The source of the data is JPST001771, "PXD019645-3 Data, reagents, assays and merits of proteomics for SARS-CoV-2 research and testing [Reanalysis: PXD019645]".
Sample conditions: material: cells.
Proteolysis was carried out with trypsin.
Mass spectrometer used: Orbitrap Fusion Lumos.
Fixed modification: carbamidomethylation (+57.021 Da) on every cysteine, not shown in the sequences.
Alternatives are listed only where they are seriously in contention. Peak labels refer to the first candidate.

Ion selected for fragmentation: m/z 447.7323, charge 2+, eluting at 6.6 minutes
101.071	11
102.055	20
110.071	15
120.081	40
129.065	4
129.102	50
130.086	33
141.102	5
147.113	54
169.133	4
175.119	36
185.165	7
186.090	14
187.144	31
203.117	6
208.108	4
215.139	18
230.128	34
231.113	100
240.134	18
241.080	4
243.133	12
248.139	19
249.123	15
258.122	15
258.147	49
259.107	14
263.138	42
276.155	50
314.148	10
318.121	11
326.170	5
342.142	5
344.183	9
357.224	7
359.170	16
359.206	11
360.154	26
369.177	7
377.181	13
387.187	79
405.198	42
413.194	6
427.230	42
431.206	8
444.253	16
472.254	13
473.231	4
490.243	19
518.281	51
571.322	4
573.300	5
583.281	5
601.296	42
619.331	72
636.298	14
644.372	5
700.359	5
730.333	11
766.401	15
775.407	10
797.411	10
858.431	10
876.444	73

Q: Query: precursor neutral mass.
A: The neutral mass is 893.450 Da, from (m/z − 1.00728) × 2.

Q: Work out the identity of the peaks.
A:
231.113,internal-FT-H2O
387.187,y3-H2O
619.331,y5
147.113,y1
518.281,y4
129.102,y1-H2O
276.155,y2
258.147,y2-H2O
405.198,y3
601.296,b5-H2O
120.081,F immonium
130.086,y1-NH3
187.144,internal-TL-CO
360.154,b3-NH3
102.055,E immonium
248.139,a2
215.139,internal-TL
359.170,b3-H2O
249.123,internal-FT
258.122,b2-H2O
766.401,y6
259.107,b2-NH3
472.254,b4-H2O
377.181,b3
243.133,internal-LE
730.333,b6-H2O
101.071,a1
344.183,internal-TLE
326.170,internal-TLE-H2O

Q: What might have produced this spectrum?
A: QFTLEEK, 99%

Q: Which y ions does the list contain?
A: y1, y2, y3, y4, y5 and y6.